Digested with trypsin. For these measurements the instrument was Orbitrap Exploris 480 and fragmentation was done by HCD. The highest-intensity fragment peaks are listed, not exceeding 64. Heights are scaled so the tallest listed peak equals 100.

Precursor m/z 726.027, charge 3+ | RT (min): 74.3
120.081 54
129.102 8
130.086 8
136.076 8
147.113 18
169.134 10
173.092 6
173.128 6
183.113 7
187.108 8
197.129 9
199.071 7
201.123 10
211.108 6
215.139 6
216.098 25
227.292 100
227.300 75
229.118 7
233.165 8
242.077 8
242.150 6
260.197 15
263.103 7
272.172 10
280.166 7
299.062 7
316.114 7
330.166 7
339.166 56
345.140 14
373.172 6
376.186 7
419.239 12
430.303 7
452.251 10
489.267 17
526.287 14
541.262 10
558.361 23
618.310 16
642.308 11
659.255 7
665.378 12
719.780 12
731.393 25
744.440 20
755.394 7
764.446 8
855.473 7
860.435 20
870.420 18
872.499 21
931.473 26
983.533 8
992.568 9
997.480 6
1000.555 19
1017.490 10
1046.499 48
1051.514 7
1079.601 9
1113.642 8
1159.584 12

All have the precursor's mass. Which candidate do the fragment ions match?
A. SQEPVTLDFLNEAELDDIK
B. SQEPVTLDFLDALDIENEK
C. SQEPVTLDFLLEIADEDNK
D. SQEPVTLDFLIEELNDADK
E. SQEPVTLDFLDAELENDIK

Chosen: E (SQEPVTLDFLDAELENDIK). Counting the matched b and y ions gives 11 for A, 12 for B, 11 for C, 10 for D and 16 for E.

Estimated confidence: confident, 99%
Matched peaks: 147.113 y1 +K, 260.197 y2 +I, 489.267 y4 +ND, 618.310 y5 +E, 731.393 y6 +L, 860.435 y7 +E, 931.473 y8 +A, 1046.499 y9 +D, 1159.584 y10 +L, 216.098 b2 +SQ, 345.140 b3 +E, 541.262 b5 +PV, 642.308 b6 +T, 755.394 b7 +L, 870.420 b8 +D, 1017.490 b9 +F, 129.102 y1-18, 130.086 y1-17, 199.071 b2-17, 316.114 DAE internal, 330.166 TLD internal, 376.186 LDF internal, 526.287 PVTLD internal, 120.081 imm(F)